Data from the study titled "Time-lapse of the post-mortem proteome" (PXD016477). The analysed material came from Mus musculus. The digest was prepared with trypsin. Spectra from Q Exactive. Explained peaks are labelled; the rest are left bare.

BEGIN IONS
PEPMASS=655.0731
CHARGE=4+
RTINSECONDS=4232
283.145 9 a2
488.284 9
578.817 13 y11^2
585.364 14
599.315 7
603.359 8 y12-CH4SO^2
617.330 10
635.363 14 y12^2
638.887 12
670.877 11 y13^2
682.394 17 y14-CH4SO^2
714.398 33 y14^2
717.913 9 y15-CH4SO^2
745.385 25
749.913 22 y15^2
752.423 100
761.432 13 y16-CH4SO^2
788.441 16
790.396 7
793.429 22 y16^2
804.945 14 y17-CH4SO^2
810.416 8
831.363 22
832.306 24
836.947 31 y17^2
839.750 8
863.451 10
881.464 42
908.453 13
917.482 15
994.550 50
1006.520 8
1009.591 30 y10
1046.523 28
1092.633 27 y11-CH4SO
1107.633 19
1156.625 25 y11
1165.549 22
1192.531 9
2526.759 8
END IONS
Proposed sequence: YFDSFGDLSSASAIM[Oxidation]GNAKVKAHGK
Confidence: 90%
Modified residues: oxidation on M15
Molecular formula: C115H177N31O37S
Error: -0.4 ppm
Share of listed intensity explained: 38%
Bonds covered: 8 of 24
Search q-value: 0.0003
Neutral mass: 2616.263 Da